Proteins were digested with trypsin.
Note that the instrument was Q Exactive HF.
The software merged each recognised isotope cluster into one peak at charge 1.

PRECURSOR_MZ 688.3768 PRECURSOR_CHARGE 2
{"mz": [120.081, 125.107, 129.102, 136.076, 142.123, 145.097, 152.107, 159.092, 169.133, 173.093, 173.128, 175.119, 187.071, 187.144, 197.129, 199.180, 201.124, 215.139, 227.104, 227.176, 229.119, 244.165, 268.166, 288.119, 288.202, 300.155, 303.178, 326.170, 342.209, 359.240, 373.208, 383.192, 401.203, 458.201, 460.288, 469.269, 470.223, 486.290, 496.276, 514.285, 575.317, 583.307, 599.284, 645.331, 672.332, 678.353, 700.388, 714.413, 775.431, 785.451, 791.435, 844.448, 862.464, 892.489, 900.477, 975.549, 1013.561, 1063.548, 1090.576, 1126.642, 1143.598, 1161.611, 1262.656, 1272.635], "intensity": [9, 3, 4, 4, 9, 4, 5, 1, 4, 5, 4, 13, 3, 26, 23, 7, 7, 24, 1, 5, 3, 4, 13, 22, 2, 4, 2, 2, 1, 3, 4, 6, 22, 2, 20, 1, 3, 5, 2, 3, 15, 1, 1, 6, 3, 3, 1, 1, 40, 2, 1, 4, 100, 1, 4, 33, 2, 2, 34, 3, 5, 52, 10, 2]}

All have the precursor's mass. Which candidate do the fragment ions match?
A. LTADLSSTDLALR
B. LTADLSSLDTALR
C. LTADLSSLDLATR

Candidate B: LTADLSSLDTALR.

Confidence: 0.99
Peak annotations: 862.464 (y_8), 1161.611 (y_11), 775.431 (y_7), 1090.576 (y_10), 975.549 (y_9), 187.144 (a_2), 215.139 (b_2), 197.129 (b_2-18), 401.203 (b_4), 288.119 (TAD internal), 460.288 (y_4), 575.317 (y_5), 175.119 (y_1), 268.166 (b_3-18), 1262.656 (y_12), 201.124 (LS internal), 383.192 (b_4-18), 173.093 (TA internal), 1143.598 (y_11-18), 486.290 (a_5), 173.128 (LS-28 internal), 300.155 (ADL internal), 373.208 (a_4), 145.097 (TA-28 internal), 844.448 (y_8-18), 229.119 (DL internal), 187.071 (AD internal), 514.285 (b_5), 359.240 (y_3), 496.276 (b_5-18), 288.202 (y_2), 583.307 (b_6-18)